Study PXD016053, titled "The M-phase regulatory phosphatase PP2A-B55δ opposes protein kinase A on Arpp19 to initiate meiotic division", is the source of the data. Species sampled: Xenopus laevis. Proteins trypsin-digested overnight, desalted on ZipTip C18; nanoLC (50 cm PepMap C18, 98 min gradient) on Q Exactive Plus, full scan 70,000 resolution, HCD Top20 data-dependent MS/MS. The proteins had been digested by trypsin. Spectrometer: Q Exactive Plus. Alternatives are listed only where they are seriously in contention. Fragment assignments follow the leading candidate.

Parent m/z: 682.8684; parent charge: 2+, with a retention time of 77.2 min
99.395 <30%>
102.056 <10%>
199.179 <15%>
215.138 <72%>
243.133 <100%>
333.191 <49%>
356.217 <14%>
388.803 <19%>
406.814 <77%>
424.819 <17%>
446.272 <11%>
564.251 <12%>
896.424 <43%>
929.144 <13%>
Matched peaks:
b2	243.133
a2	215.138
y2	333.191
y7	896.424
b3	356.217
y3	446.272
Imm-E	102.056
ID: LELIGMDFIWK (99%)
Mods: none; Molecular formula: C66H101N13O16S; Mass error: +0.9 ppm; Intensity explained: 62%; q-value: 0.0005; Residues whose order the peaks leave open: L1-E2, G5-F8, W10-K11